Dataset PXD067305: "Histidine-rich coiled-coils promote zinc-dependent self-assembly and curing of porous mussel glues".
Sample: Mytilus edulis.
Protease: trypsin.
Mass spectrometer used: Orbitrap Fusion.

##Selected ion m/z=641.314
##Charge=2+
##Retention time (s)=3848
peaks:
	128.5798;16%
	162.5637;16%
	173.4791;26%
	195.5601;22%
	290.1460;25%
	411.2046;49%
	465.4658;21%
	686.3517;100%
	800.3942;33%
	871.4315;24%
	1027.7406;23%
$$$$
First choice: (pyro)-QWLANPALDDR (confidence 0.90)
Molecular formula: C57H84N16O18 | Calculated mass: 1280.6150 Da | Intensity explained: 65% | Backbone bonds with an ion: 4 of 10 | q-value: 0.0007 | Source protein: Vinculin (MEDL_36897, A0A8S3SQS6) | Location: 131-141 | Precursor neutral mass: 1280.613 Da | Order taken from the database: Q1-L3, P6-D9, D10-R11
Identified fragments:
ion	m/z
y2	290.1460
b3	411.2046
y6	686.3517
y7	800.3942
y8	871.4315